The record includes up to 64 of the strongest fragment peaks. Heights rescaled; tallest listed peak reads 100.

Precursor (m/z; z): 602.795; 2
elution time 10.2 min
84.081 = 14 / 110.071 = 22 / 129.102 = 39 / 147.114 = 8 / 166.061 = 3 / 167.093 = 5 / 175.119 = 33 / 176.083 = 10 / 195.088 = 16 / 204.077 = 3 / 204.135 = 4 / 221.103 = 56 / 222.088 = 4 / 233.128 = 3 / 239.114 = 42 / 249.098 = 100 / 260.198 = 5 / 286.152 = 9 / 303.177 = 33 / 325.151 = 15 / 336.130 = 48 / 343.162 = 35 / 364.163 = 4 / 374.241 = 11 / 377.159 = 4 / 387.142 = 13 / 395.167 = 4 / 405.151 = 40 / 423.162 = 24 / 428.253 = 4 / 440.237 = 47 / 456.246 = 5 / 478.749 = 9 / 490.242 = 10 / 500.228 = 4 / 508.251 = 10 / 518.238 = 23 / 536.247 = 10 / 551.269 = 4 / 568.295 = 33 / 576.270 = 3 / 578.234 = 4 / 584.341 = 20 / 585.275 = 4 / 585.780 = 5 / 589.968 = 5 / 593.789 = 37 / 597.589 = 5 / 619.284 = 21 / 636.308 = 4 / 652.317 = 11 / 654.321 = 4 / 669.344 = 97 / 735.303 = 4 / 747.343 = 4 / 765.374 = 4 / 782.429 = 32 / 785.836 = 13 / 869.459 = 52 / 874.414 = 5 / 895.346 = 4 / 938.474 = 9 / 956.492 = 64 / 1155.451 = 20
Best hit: [Gln->pyro-Glu]-QHSSLTQHQR
Conf.: confident, 99%
Mods: cyclisation to pyroglutamate on the N-terminus | Cleavages seen: 8 of 9 | Protein match: Zinc finger protein 397 (ZNF397, Q8NF99) | Position in protein: 296-305 | Residues whose order the peaks leave open: Q1-H2
Assigned peaks: immonium H at 110.07 | y1 at 175.12 | a2 at 221.10 | b2 at 249.10 | y2-17 at 286.15 | y2 at 303.18 | b3 at 336.13 | a4 at 395.17 | b4-18 at 405.15 | b4 at 423.16 | y3 at 440.24 | y8^2 at 478.75 | a5 at 508.25 | b5-18 at 518.24 | b5 at 536.25 | y4-17 at 551.27 | y4 at 568.30 | precursor-18^2 at 593.79 | b6-18 at 619.28 | y5-17 at 652.32 | y5 at 669.34 | b7-18 at 747.34 | y6 at 782.43 | y7 at 869.46 | y8-18 at 938.47 | y8 at 956.49

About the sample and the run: The sample derives from Homo sapiens. The sample: strain: U2OS; treatment: hydroxyurea; time: 24 h; extract: His10-SUMO-2 conjugate purification (denaturing). Proteolytic enzyme: trypsin. For these spectra the fragmentation method was HCD.